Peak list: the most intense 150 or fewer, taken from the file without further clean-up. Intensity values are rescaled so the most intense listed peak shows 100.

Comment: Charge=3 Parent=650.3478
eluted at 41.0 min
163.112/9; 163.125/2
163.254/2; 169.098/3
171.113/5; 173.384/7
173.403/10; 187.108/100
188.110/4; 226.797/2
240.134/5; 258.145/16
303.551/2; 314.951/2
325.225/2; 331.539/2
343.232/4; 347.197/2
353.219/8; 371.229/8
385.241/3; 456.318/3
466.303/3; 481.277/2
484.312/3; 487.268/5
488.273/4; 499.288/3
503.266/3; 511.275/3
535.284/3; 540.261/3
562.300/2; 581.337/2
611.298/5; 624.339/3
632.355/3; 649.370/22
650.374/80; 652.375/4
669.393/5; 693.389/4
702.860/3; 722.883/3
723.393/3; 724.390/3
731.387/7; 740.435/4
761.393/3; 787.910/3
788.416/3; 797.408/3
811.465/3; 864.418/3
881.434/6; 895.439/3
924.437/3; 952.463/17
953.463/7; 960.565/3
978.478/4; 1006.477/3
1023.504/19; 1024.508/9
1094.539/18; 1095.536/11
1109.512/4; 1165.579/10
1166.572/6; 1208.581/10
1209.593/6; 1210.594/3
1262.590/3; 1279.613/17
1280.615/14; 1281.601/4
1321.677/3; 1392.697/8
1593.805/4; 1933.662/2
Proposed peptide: AVSLLNAAAGNGIAHTMVAPA
Assignment confidence: 99%
PTMs: none; Formula: C84H141N25O26S; Calculated mass: 1948.0200 Da; Mass error: +0.8 ppm; Matched intensity: 33%; Bonds covered: 10 of 20; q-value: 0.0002; Protein match: Uncharacterized protein (FEAC_24950, A0A0D8FU75)
Marked peaks: 187.108 y2, 258.145 b3, 371.229 b4, 353.219 b4-H2O, 731.387 b16++, 669.393 b7, 240.134 b3-H2O, 171.113 b2, 188.110 y2 isotope, 652.375 b7-NH3, 740.435 b8, 343.232 a4, 797.408 y8, 484.312 b5, 787.910 b17-H2O++, 466.303 b5-H2O, 788.416 b17-H2O++ isotope, 722.883 b16-NH3++, 169.098 y2-H2O, 456.318 a5, 811.465 b9, 581.337 b6-NH3

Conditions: Sample from Ferrimicrobium acidiphilum DSM 19497. The study asks which respiratory proteins let the acidophilic actinobacterium Ferrimicrobium acidiphilum oxidise extracellular ferrous iron, combining in situ absorbance kinetics on intact cells with genomic and proteomic analysis. For the proteome, a single cell pellet was digested and fractionated offline into 12 fractions, each analysed by LC-MS/MS. Sample details: run type: fraction series; strain: DSM 19497; material: cells; fraction: basic reverse phase fraction 02. Protease: trypsin. Recorded with HCD fragmentation (instrument: Orbitrap Fusion).